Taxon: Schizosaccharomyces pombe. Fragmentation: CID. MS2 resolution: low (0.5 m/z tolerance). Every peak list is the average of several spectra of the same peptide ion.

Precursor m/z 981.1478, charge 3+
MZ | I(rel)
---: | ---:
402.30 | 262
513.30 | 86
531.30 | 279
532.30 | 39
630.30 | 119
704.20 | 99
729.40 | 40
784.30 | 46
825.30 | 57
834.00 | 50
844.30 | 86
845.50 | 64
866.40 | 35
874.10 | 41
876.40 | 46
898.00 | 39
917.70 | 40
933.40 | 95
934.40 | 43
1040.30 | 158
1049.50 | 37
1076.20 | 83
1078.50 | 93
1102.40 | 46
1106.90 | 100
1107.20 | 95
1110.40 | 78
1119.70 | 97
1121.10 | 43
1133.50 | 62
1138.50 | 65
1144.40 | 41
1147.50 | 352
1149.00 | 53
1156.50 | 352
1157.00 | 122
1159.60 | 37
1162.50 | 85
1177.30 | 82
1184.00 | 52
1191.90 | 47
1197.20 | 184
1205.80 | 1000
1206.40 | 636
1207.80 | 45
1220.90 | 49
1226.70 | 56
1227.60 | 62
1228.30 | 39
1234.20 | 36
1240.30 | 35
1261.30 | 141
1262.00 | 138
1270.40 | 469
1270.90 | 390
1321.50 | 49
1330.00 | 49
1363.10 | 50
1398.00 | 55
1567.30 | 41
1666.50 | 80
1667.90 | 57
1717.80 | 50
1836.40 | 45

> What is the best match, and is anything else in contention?
VTVFEQPNYVENFVQATMDVVEPSAK
Confidence: 0.99

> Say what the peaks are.
y(4) = 402.30; y(5) = 531.30; y(6) = 630.30; y(7) = 729.40; y(8) = 844.30; y(10) = 1076.20; y(11) = 1147.50; y(20)++ = 1119.70; y(23)++ = 1321.50; b(6) = 704.20; b(9) = 1078.50; b(10) = 1177.30; b(14)++ = 834.00; b(15)++ = 898.00; b(16)++ = 933.40; b(18)++ = 1049.50; b(19)++ = 1106.90; b(20)++ = 1156.50; b(21)++ = 1205.80; b(22)++ = 1270.40; y(5)-H2O = 513.30; b(10)-H2O = 1159.60; b(18)-H2O++ = 1040.30; b(21)-H2O++ = 1197.20; b(22)-H2O++ or b(22)-NH3++ = 1262.00; y(5) isotope = 532.30

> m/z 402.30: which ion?
At m/z 402.30: y(4), corresponding to the last 4 residues (PSAK), charge 1+.